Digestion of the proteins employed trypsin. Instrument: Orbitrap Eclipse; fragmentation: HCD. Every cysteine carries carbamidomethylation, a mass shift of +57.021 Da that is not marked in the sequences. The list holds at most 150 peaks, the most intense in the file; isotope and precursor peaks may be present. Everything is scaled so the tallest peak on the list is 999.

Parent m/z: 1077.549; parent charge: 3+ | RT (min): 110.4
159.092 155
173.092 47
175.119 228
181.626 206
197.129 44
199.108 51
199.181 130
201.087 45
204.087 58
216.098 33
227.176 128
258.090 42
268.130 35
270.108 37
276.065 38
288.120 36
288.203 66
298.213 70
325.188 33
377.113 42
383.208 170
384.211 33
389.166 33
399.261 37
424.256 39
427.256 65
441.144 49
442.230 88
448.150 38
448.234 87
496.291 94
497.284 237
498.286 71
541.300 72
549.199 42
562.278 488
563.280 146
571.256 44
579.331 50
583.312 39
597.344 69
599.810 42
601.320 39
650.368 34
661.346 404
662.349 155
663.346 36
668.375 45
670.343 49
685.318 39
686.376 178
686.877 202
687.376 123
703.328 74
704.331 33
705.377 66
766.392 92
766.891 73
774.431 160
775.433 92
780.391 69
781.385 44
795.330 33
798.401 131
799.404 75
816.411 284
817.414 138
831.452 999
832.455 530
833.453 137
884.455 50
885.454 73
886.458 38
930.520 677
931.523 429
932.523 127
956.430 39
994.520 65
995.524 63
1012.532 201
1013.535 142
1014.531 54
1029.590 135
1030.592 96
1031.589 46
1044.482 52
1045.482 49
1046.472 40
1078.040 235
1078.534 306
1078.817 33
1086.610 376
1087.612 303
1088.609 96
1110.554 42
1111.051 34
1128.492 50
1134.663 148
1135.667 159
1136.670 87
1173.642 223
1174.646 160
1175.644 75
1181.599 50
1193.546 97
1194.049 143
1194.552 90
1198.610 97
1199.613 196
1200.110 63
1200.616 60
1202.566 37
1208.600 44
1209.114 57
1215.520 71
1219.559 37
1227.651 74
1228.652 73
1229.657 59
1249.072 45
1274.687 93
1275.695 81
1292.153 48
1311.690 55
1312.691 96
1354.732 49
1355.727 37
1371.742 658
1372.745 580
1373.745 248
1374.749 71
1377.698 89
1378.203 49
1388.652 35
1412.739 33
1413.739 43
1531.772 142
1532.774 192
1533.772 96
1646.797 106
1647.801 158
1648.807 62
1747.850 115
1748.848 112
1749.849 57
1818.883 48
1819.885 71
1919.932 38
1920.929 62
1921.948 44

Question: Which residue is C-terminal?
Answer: R, arginine.

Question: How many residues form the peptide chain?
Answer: Number of residues: 30.

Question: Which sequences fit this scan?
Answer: ILAESSSQPVWLTATDCPTSGVVGLVNCLR
Conf.: near certain, 99%
Lower-ranked matches: -

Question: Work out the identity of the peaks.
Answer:
159.092,immonium W
173.092,internal TA
175.119,y1+
197.129,internal PV
199.108,internal PT
199.181,a2+
201.087,internal AE
216.098,internal SQ
227.176,b2+
258.090,internal CP
270.108,internal AES-H2O
276.065,internal DC
288.120,internal AES
288.203,y2+
298.213,b3+
325.188,internal QPV
377.113,internal TDC
383.208,internal PVW
384.211,internal PVW iso1
389.166,internal TATD
399.261,a4+
427.256,b4+
442.230,internal PTSGV
448.150,internal ATDC
448.234,y3+
496.291,internal PVWL
541.300,internal PTSGVV
562.278,y4+
563.280,y4+ iso1
583.312,b6-H2O+
597.344,internal PVWLT
601.320,b6+
661.346,y5+
662.349,y5+ iso1
663.346,y5+ iso2
668.375,internal PVWLTA
670.343,b7-H2O+
686.376,y13++
686.877,y13++ iso1
687.376,y13++ iso2
766.392,y14++
766.891,y14++ iso1
774.431,y6+
775.433,y6+ iso1
798.401,b8-H2O+
799.404,b8-H2O+ iso1
816.411,b8+
817.414,b8+ iso1
831.452,y7+
832.455,y7+ iso1
833.453,y7+ iso2
930.520,y8+
931.523,y8+ iso1
932.523,y8+ iso2
994.520,b10-H2O+
995.524,b10-H2O+ iso1
1012.532,b10+
1013.535,b10+ iso1
1014.531,b10+ iso2
1029.590,y9+
1030.592,y9+ iso1
1031.589,y9+ iso2
1086.610,y10+
1087.612,y10+ iso1
1088.609,y10+ iso2
1173.642,y11+
1174.646,y11+ iso1
1175.644,y11+ iso2
1198.610,b11+
1274.687,y12+
1275.695,y12+ iso1
1311.690,b12+
1371.742,y13+
1372.745,y13+ iso1
1373.745,y13+ iso2
1374.749,y13+ iso3
1412.739,b13+
1413.739,b13+ iso1
1531.772,y14+
1532.774,y14+ iso1
1533.772,y14+ iso2
1646.797,y15+
1647.801,y15+ iso1
1648.807,y15+ iso2
1747.850,y16+
1748.848,y16+ iso1
1749.849,y16+ iso2
1818.883,y17+
1819.885,y17+ iso1
1919.932,y18+
1920.929,y18+ iso1
1921.948,y18+ iso2

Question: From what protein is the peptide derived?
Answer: Fatty acid synthase (Fasn, G3GXD7), residues 1424 to 1453; the same sequence is also encoded elsewhere (other genes: 1).

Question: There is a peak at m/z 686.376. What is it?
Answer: That's y13++ at m/z 686.376, in other words the last 13 residues (PTSGVVGLVNCLR), charge 2+.